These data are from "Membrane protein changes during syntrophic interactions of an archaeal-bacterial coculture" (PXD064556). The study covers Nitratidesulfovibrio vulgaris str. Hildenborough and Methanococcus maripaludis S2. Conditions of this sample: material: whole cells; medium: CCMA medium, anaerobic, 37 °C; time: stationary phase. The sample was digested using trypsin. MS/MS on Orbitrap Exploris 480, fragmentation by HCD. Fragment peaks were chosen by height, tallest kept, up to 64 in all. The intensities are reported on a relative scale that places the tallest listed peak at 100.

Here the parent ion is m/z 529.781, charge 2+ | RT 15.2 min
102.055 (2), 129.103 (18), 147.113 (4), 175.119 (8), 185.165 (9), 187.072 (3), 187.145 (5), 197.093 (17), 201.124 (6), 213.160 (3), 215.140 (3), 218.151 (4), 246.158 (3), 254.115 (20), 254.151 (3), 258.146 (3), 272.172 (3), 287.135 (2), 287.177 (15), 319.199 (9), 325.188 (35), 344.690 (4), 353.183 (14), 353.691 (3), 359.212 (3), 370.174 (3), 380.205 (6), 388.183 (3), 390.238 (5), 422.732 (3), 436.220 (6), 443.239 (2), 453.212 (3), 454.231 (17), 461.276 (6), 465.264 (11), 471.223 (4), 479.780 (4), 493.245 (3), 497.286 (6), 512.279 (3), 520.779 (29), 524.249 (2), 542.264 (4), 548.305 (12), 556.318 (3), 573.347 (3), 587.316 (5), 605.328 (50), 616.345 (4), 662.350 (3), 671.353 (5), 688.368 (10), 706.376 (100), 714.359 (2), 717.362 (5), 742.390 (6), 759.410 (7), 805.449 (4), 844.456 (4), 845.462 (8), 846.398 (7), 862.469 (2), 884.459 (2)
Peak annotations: y1 = 175.119, y2 = 246.158, y6 = 717.362, y7 = 846.398, b2 = 213.160, a2 = 185.165, p-H2O 2+ = 520.779, immonium E = 102.055
ID: LVEQDLDAR - 0.90
Formula: C44H75N13O17
Theoretical neutral mass: 1057.5404 Da
Explained intensity: 12%
Bonds covered: 4 of 8
Protein match: Efflux transporter, RND family, MFP subunit (DVU_2439, Q729B3)
Residues: 154-162
Organism: Nitratidesulfovibrio vulgaris